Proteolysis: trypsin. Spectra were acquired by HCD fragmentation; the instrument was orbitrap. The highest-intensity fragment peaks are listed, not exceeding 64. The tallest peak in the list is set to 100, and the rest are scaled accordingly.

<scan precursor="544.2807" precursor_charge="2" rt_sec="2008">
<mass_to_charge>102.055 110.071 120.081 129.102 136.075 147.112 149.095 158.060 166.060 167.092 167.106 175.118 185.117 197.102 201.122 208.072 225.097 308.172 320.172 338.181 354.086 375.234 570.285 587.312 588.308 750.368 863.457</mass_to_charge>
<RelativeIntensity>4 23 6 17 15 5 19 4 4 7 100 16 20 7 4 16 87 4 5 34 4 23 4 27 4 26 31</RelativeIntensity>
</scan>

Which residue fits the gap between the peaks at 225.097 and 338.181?
The distance between the peaks is 113.084, which fits the residue mass of leucine or isoleucine (L/I), 113.084.

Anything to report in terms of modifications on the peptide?
None.

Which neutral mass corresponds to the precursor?
1086.547 Da, found by subtracting 1.00728 from the m/z and multiplying the difference by 2.

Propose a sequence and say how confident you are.
* SHLYPDSLR [99%]

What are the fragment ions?
110.071 (imm H), 136.075 (imm Y), 175.118 (y1), 197.102 (a2), 201.122 (int(SL)), 225.097 (b2), 320.172 (b3-18), 338.181 (b3), 375.234 (y3), 570.285 (y5-17), 587.312 (y5), 750.368 (y6), 863.457 (y7)

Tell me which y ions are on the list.
y1, y3, y5, y6 and y7.